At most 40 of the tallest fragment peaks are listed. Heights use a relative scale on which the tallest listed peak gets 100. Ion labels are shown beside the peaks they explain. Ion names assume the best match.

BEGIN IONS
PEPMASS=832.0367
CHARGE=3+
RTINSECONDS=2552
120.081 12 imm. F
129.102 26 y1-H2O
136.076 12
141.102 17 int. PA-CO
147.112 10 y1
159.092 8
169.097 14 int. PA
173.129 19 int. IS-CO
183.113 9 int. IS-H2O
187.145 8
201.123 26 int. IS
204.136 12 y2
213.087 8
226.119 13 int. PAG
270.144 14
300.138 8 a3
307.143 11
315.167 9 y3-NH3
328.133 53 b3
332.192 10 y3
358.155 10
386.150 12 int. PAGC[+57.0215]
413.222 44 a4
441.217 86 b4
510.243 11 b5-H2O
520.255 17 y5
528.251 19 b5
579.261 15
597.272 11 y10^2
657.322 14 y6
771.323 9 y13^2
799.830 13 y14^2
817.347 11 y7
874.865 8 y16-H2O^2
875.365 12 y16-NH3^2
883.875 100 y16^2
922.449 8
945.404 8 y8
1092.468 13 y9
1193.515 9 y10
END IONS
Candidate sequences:
1. C[+39.9949]ALISSIPAGC[+57.0215]STTFQC[+57.0215]HGMQGK | 70%

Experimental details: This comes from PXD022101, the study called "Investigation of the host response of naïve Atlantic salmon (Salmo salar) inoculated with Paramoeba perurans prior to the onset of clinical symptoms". The sample material stems from Salmo salar. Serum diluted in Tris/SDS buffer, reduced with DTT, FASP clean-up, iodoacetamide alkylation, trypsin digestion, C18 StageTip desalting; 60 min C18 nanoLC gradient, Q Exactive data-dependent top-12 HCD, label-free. The digestion used trypsin. The instrument was Q Exactive, and the fragmentation method was HCD.